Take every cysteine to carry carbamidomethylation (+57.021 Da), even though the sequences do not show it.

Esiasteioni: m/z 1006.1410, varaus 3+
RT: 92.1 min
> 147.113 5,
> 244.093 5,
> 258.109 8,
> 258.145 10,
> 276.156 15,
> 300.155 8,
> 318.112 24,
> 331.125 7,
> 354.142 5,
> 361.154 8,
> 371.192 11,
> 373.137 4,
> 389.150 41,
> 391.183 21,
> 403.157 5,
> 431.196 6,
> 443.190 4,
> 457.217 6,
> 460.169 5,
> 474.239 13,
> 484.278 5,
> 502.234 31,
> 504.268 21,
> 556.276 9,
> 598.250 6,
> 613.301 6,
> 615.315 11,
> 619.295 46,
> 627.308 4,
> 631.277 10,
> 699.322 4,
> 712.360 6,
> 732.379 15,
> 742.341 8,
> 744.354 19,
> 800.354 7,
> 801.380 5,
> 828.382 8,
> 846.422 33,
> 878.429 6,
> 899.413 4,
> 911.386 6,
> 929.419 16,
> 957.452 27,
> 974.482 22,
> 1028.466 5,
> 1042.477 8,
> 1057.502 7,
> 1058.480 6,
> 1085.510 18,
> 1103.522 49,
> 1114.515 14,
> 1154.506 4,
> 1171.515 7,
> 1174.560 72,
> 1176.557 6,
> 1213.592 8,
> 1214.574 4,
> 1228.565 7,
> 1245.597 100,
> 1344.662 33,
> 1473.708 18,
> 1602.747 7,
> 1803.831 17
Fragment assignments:
y1: 147.11
y2: 276.16
y3: 391.18
y4: 504.27
y5: 619.30
y6: 732.38
y7: 846.42
y8: 974.48
y9: 1103.52
y10: 1174.56
y11: 1245.60
y12: 1344.66
y13: 1473.71
y14: 1602.75
y16: 1803.83
b3: 318.11
b4: 389.15
b5: 502.23
b6: 615.32
b7: 744.35
b8: 801.38
b10: 1057.50
b11: 1114.52
b12: 1213.59
y2-H2O: 258.15
y8-NH3: 957.45
y9-H2O: 1085.51
y11-NH3: 1228.57
a4: 361.15
a5: 474.24
NE internal: 244.09
EQ internal: 258.11
DAI internal: 300.16
SNE internal: 331.13
ADAI internal: 371.19
NEE internal: 373.14
EGQQ internal: 443.19
SNEE internal: 460.17
Putative peptide: MADAILEGQQGVSNEEVAAEQNIDLDEK (high, 99%)
Mods: none
Theoretical neutral mass: 3015.3979 Da
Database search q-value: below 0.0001
Protein match: Small ribosomal subunit protein uS2 (rpsB, P66543)
Neutral mass: 3015.401 Da
Order taken from the database: M1-D3, S13-N14

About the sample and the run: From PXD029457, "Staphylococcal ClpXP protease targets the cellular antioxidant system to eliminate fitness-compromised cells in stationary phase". This sample is of Staphylococcus aureus origin. Proteins were subjected to digestion with trypsin. The data come from Orbitrap Fusion Lumos.